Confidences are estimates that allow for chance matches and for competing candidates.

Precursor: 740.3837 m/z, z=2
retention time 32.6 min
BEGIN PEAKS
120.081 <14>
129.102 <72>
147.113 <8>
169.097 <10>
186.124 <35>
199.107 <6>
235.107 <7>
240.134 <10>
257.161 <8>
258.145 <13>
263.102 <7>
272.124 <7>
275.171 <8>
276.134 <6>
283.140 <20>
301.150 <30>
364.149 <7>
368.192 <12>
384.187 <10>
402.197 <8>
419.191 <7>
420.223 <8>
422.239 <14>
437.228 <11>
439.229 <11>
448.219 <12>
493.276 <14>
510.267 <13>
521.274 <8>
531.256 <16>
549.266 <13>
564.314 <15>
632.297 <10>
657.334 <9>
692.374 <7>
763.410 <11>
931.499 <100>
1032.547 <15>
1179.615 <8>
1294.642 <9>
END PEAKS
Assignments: 120.081 imm. F; 129.102 y1-H2O+; 147.113 y1+; 169.097 b2-NH3+; 186.124 b2+; 199.107 TP internal; 235.107 DF-CO internal; 240.134 PAA internal; 257.161 y2-H2O+; 258.145 y2-NH3+; 263.102 DF internal; 275.171 y2+; 276.134 FQ internal; 283.140 b3-H2O+; 301.150 b3+; 364.149 DFT internal; 368.192 PAAQ internal; 420.223 a4+; 422.239 y3+; 439.229 PAAQA internal; 448.219 b4+; 493.276 y4+; 510.267 PAAQAA internal; 521.274 a5+; 531.256 b5-H2O+; 549.266 b5+; 564.314 y5+; 692.374 y6+; 763.410 y7+; 931.499 y9+; 1032.547 y10+; 1179.615 y11+; 1294.642 y12+
Top candidate: GKDFTPAAQAAFQK
Reliability: 99%
Alternatives: none in contention
PTMs: none
Calculated mass: 1478.7518 Da
Precursor error: +0.7 ppm
Share of listed intensity explained: 90%
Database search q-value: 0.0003
Measured neutral mass: 1478.753 Da
Cleavage: one end was not made by the enzyme
Residues whose order the peaks leave open: G1-K2, P6-A7

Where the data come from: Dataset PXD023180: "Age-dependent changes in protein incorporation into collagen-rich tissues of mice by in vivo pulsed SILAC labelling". Derived from Mus musculus. Sample conditions: treatment: pulsed SILAC heavy lysine diet. Enzyme used for proteolysis: trypsin. Fragmented using HCD.